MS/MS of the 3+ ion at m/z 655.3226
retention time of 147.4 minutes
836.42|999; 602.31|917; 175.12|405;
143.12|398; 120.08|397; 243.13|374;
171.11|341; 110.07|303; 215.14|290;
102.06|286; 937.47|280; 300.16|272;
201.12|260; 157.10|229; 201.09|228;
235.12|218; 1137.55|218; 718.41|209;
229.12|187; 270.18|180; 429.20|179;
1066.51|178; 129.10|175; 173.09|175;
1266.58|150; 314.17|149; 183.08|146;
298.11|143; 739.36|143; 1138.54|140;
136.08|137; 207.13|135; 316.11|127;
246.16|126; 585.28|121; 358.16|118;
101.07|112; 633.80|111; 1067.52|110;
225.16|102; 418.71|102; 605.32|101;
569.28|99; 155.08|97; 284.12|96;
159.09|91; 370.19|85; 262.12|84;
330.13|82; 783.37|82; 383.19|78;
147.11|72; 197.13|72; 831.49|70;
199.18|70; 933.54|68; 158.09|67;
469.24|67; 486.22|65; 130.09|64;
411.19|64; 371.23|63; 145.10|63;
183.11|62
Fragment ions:
  102.06 E immonium
  110.07 H immonium
  129.10 a2
  143.12 GL-CO internal
  157.10 b2
  158.09 y1-NH3
  171.11 GL internal
  173.09 EA-CO internal
  175.12 y1
  183.08 EA-H2O internal
  201.09 EA internal
  201.12 DL-CO internal
  207.13 PH-CO internal
  215.14 LE-CO internal
  229.12 DL internal
  235.12 PH internal
  243.13 LE internal
  246.16 y2
  270.18 b3
  298.11 EAD-H2O internal
  300.16 GLE internal
  314.17 LEA internal
  316.11 EAD internal
  330.13 EAE internal
  358.16 DLE internal
  370.19 y6++
  418.71 y7++
  429.20 LEAD internal
  469.24 y8++
  569.28 y10++
  585.28 b6
  602.31 y5
  633.80 y11++
  739.36 y6
  783.37 y14++
  836.42 y7
  937.47 y8
  1066.51 y9
  1137.55 y10
  1266.58 y11
Suggested sequence: VGLEADLEAETPHPC(cam)VAR
Confidence: 99%
Calculated monoisotopic mass: 1962.9469 Da | Mass error: -0.5 ppm | Share of listed intensity explained: 79% | Protein: Protein tex (tex, A0ABR4RHD6) | Taxon: Bordetella bronchiseptica | Order not fixed by the main ion series: V1-G2, A5-D6, P14-V16

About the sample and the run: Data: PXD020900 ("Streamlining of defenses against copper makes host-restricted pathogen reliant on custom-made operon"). The sample analysed here came from Bordetella bronchiseptica. Recorded for this sample: material: cells; medium: Stainer-Scholte medium. The proteins had been digested by trypsin. Instrument used: Q Exactive.